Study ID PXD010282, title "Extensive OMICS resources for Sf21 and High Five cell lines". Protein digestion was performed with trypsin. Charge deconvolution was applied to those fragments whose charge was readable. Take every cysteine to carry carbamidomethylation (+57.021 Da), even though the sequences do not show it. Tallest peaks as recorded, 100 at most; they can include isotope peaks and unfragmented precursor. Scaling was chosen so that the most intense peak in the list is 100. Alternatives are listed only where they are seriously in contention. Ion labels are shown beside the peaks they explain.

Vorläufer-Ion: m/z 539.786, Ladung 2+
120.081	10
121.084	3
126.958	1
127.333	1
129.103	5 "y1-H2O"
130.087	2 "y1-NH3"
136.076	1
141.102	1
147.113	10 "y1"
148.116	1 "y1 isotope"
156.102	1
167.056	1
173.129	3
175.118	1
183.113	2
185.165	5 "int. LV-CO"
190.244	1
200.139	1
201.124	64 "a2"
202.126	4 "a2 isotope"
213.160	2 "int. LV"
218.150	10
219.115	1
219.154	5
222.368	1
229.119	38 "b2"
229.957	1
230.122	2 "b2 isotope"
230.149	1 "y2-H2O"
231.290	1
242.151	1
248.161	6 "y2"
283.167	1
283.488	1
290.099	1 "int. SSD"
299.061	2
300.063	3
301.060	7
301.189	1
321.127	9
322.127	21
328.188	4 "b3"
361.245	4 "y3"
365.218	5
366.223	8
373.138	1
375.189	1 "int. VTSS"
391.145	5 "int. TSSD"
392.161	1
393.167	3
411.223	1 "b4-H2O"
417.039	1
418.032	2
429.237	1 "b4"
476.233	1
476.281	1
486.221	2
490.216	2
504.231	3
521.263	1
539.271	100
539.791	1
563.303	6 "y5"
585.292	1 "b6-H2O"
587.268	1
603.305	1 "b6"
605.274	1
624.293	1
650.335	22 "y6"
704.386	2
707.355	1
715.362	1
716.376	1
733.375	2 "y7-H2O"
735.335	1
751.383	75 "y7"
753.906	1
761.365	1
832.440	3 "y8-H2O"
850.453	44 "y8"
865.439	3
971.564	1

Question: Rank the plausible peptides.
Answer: DLVTSSDITK
Certainty: 0.99

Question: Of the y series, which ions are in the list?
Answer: y1, y2, y3, y5, y6, y7 and y8.

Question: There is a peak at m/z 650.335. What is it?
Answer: m/z: 650.335 | Ion: y6 | Description: the last 6 residues (SSDITK), charge 1+

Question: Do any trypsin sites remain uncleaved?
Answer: Zero missed sites.